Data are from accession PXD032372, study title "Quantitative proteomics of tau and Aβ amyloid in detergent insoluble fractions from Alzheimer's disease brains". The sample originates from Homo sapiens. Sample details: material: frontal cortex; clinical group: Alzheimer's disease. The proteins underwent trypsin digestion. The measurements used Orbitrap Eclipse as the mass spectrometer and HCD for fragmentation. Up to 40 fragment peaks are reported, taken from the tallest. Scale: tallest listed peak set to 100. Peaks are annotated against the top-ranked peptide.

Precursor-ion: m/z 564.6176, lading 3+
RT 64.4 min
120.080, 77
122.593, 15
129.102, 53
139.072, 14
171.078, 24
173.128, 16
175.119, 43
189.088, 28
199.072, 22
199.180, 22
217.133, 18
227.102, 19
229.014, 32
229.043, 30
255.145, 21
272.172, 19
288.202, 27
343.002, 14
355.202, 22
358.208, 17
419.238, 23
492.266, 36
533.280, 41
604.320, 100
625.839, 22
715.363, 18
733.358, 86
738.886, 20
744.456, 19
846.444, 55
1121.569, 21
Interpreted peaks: immonium F 120.080; y1 175.119; a2 189.088; b2-H2O 199.072; int PE 227.102; y2-NH3 255.145; y2 272.172; y3 419.238; y4 533.280; y5 604.320; y6 733.358; y7 846.444; y9 1121.569
Sequence: ESPEKFQIEANFPR (99%)
Formula: C76H114N20O24 | Share of listed intensity explained: 57% | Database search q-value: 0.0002 | Protein match: FAS-associated factor 2 (FAF2, Q96CS3) | Species: Homo sapiens | Precursor neutral mass: 1690.831 Da